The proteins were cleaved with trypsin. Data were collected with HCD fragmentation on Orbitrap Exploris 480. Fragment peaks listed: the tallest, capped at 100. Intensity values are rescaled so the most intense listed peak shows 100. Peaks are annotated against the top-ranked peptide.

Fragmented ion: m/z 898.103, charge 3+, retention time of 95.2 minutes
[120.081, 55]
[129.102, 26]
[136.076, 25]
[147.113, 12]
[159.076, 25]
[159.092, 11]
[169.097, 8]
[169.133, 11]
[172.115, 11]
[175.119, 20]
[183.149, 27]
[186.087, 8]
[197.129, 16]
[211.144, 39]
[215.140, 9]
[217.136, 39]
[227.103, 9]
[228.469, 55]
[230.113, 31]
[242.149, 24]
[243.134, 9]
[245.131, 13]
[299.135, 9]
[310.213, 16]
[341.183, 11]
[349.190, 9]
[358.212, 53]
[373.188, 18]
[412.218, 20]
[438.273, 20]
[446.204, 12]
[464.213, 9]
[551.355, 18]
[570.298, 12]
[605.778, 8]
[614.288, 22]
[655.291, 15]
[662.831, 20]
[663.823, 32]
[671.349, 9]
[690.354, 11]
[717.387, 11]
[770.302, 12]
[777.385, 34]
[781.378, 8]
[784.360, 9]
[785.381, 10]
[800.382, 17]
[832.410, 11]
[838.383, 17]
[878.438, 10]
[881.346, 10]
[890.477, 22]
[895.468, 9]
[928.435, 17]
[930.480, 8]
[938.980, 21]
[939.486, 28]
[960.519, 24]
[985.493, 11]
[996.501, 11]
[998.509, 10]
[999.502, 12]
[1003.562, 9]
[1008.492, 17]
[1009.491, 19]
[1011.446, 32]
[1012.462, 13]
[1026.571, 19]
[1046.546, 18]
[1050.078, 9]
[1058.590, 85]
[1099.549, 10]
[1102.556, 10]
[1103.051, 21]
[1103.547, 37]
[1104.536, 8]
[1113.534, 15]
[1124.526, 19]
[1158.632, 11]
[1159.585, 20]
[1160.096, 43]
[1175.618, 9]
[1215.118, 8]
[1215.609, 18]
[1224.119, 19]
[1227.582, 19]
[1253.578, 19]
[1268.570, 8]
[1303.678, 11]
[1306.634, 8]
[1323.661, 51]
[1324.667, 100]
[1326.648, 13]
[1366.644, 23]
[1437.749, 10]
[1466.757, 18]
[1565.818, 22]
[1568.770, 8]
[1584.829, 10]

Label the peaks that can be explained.
147.113 → y(1)
770.302 → y(6)
1011.446 → y(8)
1124.526 → y(9)
1253.578 → y(10)
1366.644 → y(11)
570.298 → b(5)
671.349 → b(6)
800.382 → b(7)
928.435 → b(8)
1113.534 → b(10)
1227.582 → b(11)
614.288 → b(11)²⁺
1326.648 → b(12)
663.823 → b(12)²⁺
1568.770 → b(14)
129.102 → y(1)-H2O
881.346 → y(7)-NH3
781.378 → y(13)-H2O²⁺
605.778 → b(11)-NH3²⁺
832.410 → b(15)-H2O²⁺
120.081 → Imm-F

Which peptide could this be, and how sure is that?
ARDINTEQGQNVLEILQDCFEEK (near certain, 99%)
Looks chimeric with: TGAFSIPVIQIVYETLKDQQEGKK (3+, m/z 898.16): b(2) 159.076, b(3) 230.113, b(5) 464.213, y(6) 717.387, y(11) 1303.678, y(13) 1565.818